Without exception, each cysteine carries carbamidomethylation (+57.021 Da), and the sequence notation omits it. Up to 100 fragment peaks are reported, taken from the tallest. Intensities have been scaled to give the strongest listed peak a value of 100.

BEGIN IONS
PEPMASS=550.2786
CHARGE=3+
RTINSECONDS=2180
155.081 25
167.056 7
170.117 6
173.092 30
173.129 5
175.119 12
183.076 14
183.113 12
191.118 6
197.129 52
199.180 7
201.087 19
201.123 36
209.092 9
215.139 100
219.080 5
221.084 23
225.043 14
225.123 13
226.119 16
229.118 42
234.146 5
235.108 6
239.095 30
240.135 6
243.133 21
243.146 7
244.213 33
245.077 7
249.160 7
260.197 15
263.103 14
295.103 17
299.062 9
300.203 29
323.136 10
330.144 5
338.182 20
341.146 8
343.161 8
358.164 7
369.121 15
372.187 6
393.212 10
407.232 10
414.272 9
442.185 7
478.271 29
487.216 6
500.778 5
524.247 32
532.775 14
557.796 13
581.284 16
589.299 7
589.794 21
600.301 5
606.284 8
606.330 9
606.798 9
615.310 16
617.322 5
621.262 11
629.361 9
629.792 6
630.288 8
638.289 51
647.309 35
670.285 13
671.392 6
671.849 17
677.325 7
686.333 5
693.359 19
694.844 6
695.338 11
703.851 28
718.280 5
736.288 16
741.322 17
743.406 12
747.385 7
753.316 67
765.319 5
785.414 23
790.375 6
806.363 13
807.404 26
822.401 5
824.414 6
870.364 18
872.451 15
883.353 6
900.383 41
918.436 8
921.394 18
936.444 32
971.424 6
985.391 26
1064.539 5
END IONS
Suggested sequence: ELLDNKENSQAM[Oxidation]IK
Match probability: 0.99
Formula: C68H117N19O26S
Calculated mass: 1647.8138 Da
Intensity explained: 36%
Bonds covered: 11 of 13
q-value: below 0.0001
Taxon: Entamoeba histolytica
Observed mass: 1647.814 Da
Fragment ions: 215.14 = a2, 225.12 = b2-H2O, 243.13 = b2, 260.20 = y2, 338.18 = y6-H2O^2+, 343.16 = int. LDN, 372.19 = int. NKE, 407.23 = y3, 414.27 = y4-CH4SO, 478.27 = y4, 487.22 = int. DNKE, 500.78 = y9-CH4SO^2+, 532.78 = y9^2+, 557.80 = y10-CH4SO^2+, 581.28 = y10-NH3^2+, 589.30 = y5-NH3, 589.79 = y10^2+, 606.33 = y5, 615.31 = y11-CH4SO^2+, 629.36 = y6-CH4SO, 647.31 = y11^2+, 671.85 = y12-CH4SO^2+, 693.36 = y6, 694.84 = y12-H2O^2+, 695.34 = y12-NH3^2+, 703.85 = y12^2+, 743.41 = y7-CH4SO, 790.38 = y7-NH3, 807.40 = y7, 824.41 = b7-H2O, 872.45 = y8-CH4SO, 918.44 = y8-H2O, 936.44 = y8, 1064.54 = y9
Likely also present: EAFDNGEYR, charge 2, m/z 550.74; its peaks: 175.12 = y1, 201.09 = b2, 524.25 = y4, 638.29 = y5, 753.32 = y6, 900.38 = y7, 971.42 = y8

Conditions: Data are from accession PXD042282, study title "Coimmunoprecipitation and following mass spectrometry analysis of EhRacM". Taxonomy: Entamoeba histolytica HM-1:IMSS. The sample: strain: HM-1:IMSS; material: trophozoites; genotype: HA-EhRacM overexpression; treatment: DSP crosslinking; medium: BIS medium; extract: anti-HA co-immunoprecipitation eluate. Cleavage enzyme: trypsin. MS instrument: Orbitrap Fusion Lumos.